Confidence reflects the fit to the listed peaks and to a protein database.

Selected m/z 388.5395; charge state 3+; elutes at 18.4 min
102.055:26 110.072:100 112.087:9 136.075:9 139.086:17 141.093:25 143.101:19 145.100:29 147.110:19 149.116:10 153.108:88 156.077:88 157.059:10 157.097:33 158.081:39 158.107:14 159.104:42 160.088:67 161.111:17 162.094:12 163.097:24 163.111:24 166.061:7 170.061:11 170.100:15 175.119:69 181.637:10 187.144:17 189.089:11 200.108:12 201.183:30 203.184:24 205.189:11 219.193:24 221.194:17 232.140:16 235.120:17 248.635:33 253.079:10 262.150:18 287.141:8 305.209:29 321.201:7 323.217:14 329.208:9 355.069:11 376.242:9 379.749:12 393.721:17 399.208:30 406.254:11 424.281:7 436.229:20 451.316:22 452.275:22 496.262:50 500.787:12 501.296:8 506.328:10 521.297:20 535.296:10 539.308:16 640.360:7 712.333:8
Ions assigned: [(175.119, "y1+"), (262.150, "y2+"), (399.208, "y3+"), (200.108, "y3++"), (496.262, "y4+"), (248.635, "y4++"), (712.333, "y6+"), (452.275, "b1+"), (539.308, "b2+"), (521.297, "b2-H2O+"), (424.281, "a1+"), (640.360, "a3+"), (102.055, "imm. E"), (110.072, "imm. H"), (112.087, "imm. R-NH3"), (305.209, "whole tag")]
Suggested sequence: [+304.2054]-FSEPHSR (prob. 0.99)
Mods: an iTRAQ 8-plex tag on the N-terminus | Elemental formula: C44[13C]7H78N15[15N]O15 | Calculated mass: 1162.6038 Da | Precursor mass error: -6.1 ppm | Cleavages seen: 6 of 6 | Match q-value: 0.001 | Protein match: cAMP-dependent protein kinase (C7M84_021487, A0A423S9J8) | Neutral mass: 1162.597 Da

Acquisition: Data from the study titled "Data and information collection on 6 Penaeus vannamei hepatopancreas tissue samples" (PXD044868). The specimen is from Penaeus vannamei. Recorded for this sample: material: hepatopancreas; treatment: white spot syndrome virus infection; time: 12 h post infection. The sample was digested using trypsin. Note that the instrument was Q Exactive HF.